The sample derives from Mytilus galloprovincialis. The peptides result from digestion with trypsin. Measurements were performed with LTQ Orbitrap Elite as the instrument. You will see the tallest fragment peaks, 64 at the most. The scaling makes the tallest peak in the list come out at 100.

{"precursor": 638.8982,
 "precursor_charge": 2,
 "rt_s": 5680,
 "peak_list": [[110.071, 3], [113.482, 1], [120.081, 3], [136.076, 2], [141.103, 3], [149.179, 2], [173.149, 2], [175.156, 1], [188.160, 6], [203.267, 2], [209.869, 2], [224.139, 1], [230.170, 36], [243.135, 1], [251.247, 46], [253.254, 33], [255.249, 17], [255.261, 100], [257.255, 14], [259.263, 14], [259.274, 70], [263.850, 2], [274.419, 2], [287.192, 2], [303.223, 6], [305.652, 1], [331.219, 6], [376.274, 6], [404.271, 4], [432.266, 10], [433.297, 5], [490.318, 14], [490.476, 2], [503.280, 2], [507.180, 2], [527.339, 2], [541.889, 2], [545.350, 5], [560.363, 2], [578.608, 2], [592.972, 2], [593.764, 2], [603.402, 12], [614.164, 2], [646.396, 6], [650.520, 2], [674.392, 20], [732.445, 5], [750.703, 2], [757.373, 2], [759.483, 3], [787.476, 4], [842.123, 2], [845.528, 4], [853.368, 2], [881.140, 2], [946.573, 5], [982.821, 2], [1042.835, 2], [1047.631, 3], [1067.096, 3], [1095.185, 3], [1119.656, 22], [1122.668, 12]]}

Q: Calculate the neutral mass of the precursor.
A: 1275.782 Da, where the mass equals 2 times (m/z − 1.00728).

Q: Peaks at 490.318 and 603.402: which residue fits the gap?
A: The peaks are 113.084 apart, matching leucine or isoleucine (L/I) with residue mass 113.084.

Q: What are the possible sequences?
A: (+229.16)-TTLELGGK(+229.16)
Posterior probability: 0.99
Runners-up: none

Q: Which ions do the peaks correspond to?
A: 230.170 tag ion, 303.223 a1, 331.219 b1, 376.274 y1, 404.271 a2, 432.266 b2, 433.297 y2, 490.318 y3, 527.339 b3-H2O, 545.350 b3, 603.402 y4, 646.396 a4, 674.392 b4, 732.445 y5, 759.483 a5, 787.476 b5, 845.528 y6, 946.573 y7

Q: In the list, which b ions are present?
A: b1, b2, b3, b4 and b5.

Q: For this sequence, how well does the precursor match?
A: With a calculated m/z of 638.8975, the error comes to +1.1 ppm.

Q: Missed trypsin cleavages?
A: None were missed.